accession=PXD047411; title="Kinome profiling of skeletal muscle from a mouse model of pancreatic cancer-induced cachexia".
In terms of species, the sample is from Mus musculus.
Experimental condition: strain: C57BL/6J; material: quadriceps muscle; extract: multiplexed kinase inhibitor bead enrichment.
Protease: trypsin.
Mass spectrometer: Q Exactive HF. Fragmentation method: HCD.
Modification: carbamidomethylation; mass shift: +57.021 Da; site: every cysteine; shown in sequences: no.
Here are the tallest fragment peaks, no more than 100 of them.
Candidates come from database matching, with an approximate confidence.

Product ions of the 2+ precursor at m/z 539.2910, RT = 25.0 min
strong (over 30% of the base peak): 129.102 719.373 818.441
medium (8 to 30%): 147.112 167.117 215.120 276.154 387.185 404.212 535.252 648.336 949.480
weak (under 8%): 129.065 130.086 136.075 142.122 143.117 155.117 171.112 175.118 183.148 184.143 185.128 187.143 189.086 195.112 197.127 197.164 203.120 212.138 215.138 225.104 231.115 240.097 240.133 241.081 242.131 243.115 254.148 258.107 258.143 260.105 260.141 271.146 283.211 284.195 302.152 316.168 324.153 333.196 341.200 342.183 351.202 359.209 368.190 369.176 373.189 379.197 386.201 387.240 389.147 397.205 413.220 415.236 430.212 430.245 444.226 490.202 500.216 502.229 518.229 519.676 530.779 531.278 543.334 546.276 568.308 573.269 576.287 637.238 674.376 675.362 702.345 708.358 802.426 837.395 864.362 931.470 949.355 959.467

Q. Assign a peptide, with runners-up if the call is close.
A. KMVALMQEK [0.99]

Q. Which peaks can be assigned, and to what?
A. y1-H2O = 129.102; y7 = 818.441; y6 = 719.373; y8 = 949.480; y4 = 535.252; y5 = 648.336; y3-NH3 = 387.185; y3 = 404.212; y1 = 147.112; y2 = 276.154; y2-H2O = 258.143; b2 = 260.141; y1-NH3 = 130.086; y3-H2O = 386.201; b2-NH3 = 243.115; internal MVAL = 415.236; internal MQ = 260.105; internal VAL = 284.195; internal MVA = 302.152; b3 = 359.209; b3-H2O = 341.200; internal QE = 258.107; internal MQE = 389.147; parent-NH3++ iso1 = 531.278; parent-NH3++ = 530.779; b5 = 543.334; b6 = 674.376; internal MV = 231.115; internal MV-CO = 203.120; b4 = 430.245; b2-H2O = 242.131; b8 = 931.470; internal VA = 171.112; internal ALMQ = 444.226; b7 = 802.426; b3-NH3 = 342.183; internal AL = 185.128; internal ALM = 316.168; b4-NH3 = 413.220; internal LMQ = 373.189; internal QE-H2O = 240.097; internal LMQE = 502.229; y6-NH3 = 702.345; internal VA-CO = 143.117; y4-NH3 = 518.229

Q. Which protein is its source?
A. Myosin-4 (Myh4, Q5SX39), residues 880 to 888; the same sequence is also encoded elsewhere (other genes: 1).

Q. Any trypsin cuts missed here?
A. missed=1; after K1.

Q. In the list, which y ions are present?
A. y1, y2, y3, y4, y5, y6, y7 and y8.

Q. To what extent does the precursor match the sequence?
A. The error is -4.4 ppm, given a calculated m/z of 539.2934.